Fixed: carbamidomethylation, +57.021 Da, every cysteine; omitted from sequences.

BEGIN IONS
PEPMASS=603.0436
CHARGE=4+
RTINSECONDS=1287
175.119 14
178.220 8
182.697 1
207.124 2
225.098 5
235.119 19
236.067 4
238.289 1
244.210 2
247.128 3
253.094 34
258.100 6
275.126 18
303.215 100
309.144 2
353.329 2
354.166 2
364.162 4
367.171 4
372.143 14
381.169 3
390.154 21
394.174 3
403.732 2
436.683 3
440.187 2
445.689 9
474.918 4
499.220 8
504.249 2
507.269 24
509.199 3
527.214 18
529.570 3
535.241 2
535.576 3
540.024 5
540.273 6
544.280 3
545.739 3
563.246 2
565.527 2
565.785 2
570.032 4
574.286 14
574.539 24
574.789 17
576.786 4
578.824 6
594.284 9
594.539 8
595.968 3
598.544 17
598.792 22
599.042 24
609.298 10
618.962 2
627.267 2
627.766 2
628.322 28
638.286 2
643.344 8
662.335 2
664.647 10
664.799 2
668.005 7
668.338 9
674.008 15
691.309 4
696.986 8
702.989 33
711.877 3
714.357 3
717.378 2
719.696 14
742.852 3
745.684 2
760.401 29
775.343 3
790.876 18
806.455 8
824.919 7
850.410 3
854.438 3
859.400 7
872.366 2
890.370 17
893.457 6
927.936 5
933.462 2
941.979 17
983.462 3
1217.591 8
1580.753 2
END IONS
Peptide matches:
1. DHHHPHEPHEHGRPPPPDKR (confidence 99%)
Modified residues: none
Molecular formula: C104H149N39O29
Monoisotopic mass: 2408.1383 Da
Error: +2.9 ppm
Matched intensity: 78%
Backbone bonds with an ion: 14 of 19
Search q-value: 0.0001
Organism: Macaca mulatta
Measured neutral mass: 2408.145 Da
Peak identities: 175.119 [y1+]; 207.124 [int. HP-CO]; 225.098 [a2+]; 235.119 [int. HP]; 253.094 [b2+]; 275.126 [int. HH]; 303.215 [y2+]; 364.162 [int. PHE]; 372.143 [b3-H2O+]; 381.169 [b6++]; 390.154 [b3+]; 403.732 [y7++]; 436.683 [b7-H2O++]; 445.689 [b7++]; 474.918 [y12+++]; 499.220 [a4+]; 504.249 [int. PPPPD]; 507.269 [y13+++]; 509.199 [b4-H2O+]; 527.214 [b4+]; 535.241 [b13+++]; 535.576 [b13+++ 13C]; 540.024 [y18++++]; 540.273 [y18++++ 13C]; 574.286 [y19++++]; 574.539 [y19++++ 13C]; 574.789 [y19++++ 13C2]; 578.824 [y10++]; 595.968 [y15+++]; 598.544 [p-H2O++++]; 598.792 [p-NH3++++]; 599.042 [p-NH3++++ 13C]; 627.267 [b10++]; 627.766 [b10++ 13C]; 628.322 [y16+++]; 643.344 [y11++]; 664.647 [b17+++]; 674.008 [y17+++]; 702.989 [b18+++]; 711.877 [y12++]; 719.696 [y18+++]; 745.684 [b19+++]; 760.401 [y13++]; 806.455 [y7+]; 824.919 [y14++]; 872.366 [b7-H2O+]; 890.370 [b7+]; 893.457 [y15++]; 933.462 [y16-NH3++]; 941.979 [y16++]

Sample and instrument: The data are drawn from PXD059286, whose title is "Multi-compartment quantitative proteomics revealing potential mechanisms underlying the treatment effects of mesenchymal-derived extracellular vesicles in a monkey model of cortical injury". Taxon: Macaca mulatta. The sample: material: depleted plasma; health: cortical injury of primary motor cortex; time: 14 days after injury (before second infusion). enzyme=trypsin. The measurements used Orbitrap Fusion Lumos as the mass spectrometer and HCD for fragmentation.